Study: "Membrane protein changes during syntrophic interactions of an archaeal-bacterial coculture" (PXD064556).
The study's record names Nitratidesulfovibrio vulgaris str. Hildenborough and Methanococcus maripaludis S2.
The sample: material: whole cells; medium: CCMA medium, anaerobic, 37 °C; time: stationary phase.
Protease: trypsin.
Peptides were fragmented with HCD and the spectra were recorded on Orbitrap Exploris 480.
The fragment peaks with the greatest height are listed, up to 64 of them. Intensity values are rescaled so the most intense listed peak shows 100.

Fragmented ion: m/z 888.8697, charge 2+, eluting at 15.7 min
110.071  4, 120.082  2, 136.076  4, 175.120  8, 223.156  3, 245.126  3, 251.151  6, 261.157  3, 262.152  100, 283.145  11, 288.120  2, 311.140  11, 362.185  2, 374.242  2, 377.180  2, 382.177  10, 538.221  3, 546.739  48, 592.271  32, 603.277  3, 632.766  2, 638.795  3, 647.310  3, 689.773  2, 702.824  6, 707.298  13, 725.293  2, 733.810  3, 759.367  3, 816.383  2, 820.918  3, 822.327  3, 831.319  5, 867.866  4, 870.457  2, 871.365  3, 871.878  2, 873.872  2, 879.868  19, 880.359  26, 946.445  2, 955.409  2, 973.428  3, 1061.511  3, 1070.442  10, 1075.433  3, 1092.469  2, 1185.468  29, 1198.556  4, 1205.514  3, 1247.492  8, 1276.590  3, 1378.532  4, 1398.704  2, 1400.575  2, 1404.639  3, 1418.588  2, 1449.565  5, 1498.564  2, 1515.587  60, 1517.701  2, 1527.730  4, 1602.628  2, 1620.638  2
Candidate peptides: {"YFAMGDNRDDSQDSR": 0.99}
Mods: none; Molecular formula: C71H105N23O29S; Monoisotopic mass: 1775.7169 Da; Taxon: Nitratidesulfovibrio vulgaris; Order not fixed by the main ion series: Y1-F2, G5-D6, N7-R8, S11-Q12
Fragment annotation:
110.071  4 = none, 120.082  2 = immonium F, 136.076  4 = immonium Y, 175.120  8 = y(1), 223.156  3 = none, 245.126  3 = y(2)-NH3, 251.151  6 = none, 261.157  3 = none, 262.152  100 = y(2), 283.145  11 = a(2), 288.120  2 = none, 311.140  11 = b(2), 362.185  2 = none, 374.242  2 = none, 377.180  2 = y(3), 382.177  10 = b(3), 538.221  3 = y(9)-NH3^2, 546.739  48 = y(9)^2, 592.271  32 = y(5), 603.277  3 = none, 632.766  2 = y(11)^2, 638.795  3 = none, 647.310  3 = none, 689.773  2 = y(12)-NH3^2, 702.824  6 = none, 707.298  13 = y(6), 725.293  2 = y(13)-NH3^2, 733.810  3 = y(13)^2, 759.367  3 = none, 816.383  2 = none, 820.918  3 = none, 822.327  3 = y(7), 831.319  5 = none, 867.866  4 = none, 870.457  2 = none, 871.365  3 = none, 871.878  2 = none, 873.872  2 = none, 879.868  19 = precursor-H2O^2, 880.359  26 = precursor-NH3^2, 946.445  2 = none, 955.409  2 = b(8), 973.428  3 = none, 1061.511  3 = none, 1070.442  10 = b(9), 1075.433  3 = none, 1092.469  2 = y(9), 1185.468  29 = b(10), 1198.556  4 = none, 1205.514  3 = none, 1247.492  8 = y(11)-NH3, 1276.590  3 = none, 1378.532  4 = y(12)-NH3, 1398.704  2 = none, 1400.575  2 = none, 1404.639  3 = none, 1418.588  2 = none, 1449.565  5 = y(13)-NH3, 1498.564  2 = b(13)-NH3, 1515.587  60 = b(13), 1517.701  2 = none, 1527.730  4 = none, 1602.628  2 = b(14), 1620.638  2 = none
Further peaks fit a co-eluting peptide: HLESLHNDMQAQLNK [z=2] - 251.151 (b(2)), 261.157 (y(2)), 374.242 (y(3)), 946.445 (b(8)), 1061.511 (y(9)), 1404.639 (b(12)), 1527.730 (y(13))